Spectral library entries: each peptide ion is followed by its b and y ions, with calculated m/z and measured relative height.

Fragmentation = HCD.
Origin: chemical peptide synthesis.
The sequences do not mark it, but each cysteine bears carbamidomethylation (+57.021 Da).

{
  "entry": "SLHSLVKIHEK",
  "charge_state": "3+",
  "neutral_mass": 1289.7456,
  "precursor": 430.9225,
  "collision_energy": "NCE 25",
  "mz": [147.113, 201.123, 207.111, 263.653, 276.155, 319.187, 327.700, 338.182, 377.235, 413.214, 433.777, 439.777, 477.293, 508.306, 526.298, 538.298, 545.822, 572.827, 602.364, 637.367, 654.393, 753.462, 866.546, 953.578],
  "intensity": [6, 12, 2, 7, 4, 2, 6, 12, 3, 11, 1, 1, 25, 5, 16, 7, 100, 10, 5, 9, 12, 4, 3, 4],
  "ann": ["y1", "b2", "y3^2", "y4^2", "y2", "b6^2", "y5^2", "b3", "y6^2", "y3", "y7^2", "b8^2", "y8^2", "b9^2", "y4", "b5", "y9^2", "b10^2", "y10^2", "b6", "y5", "y6", "y7", "y8"]
}

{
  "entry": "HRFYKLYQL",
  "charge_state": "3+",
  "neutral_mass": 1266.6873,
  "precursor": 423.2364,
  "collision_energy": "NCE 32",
  "mz": [132.102, 147.587, 221.121, 294.167, 302.653, 366.701, 414.237, 423.243, 441.236, 504.774, 604.299, 732.394, 827.466, 845.478],
  "intensity": [86, 15, 3, 29, 11, 76, 100, 67, 12, 28, 64, 55, 8, 21],
  "ann": ["y1", "b2^2", "b3^2", "b2", "b4^2", "b5^2", "y6^2", "b6^2", "b3", "b7^2", "b4", "b5", "y6", "b6"]
}

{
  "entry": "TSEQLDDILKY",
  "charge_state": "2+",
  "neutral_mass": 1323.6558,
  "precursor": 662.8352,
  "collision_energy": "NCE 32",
  "mz": [182.081, 189.087, 310.176, 318.130, 423.260, 446.188, 504.274, 536.344, 559.272, 651.371, 674.299, 766.398, 789.326, 879.482, 902.410, 1007.541, 1015.494, 1136.583, 1223.615],
  "intensity": [15, 49, 100, 11, 31, 18, 3, 12, 10, 15, 3, 42, 13, 50, 8, 24, 3, 20, 7],
  "ann": ["y1", "b2", "y2", "b3", "y3", "b4", "y8^2", "y4", "b5", "y5", "b6", "y6", "b7", "y7", "b8", "y8", "b9", "y9", "y10"]
}

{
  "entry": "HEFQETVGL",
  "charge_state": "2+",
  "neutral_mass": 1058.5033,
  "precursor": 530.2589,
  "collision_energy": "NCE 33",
  "mz": [132.102, 189.123, 267.109, 271.622, 288.192, 336.143, 386.667, 389.239, 414.177, 542.236, 671.278, 772.326, 871.394, 928.416],
  "intensity": [77, 100, 39, 7, 6, 8, 13, 8, 23, 50, 49, 54, 18, 13],
  "ann": ["y1", "y2", "b2", "b4^2", "y3", "b5^2", "b6^2", "y4", "b3", "b4", "b5", "b6", "b7", "b8"]
}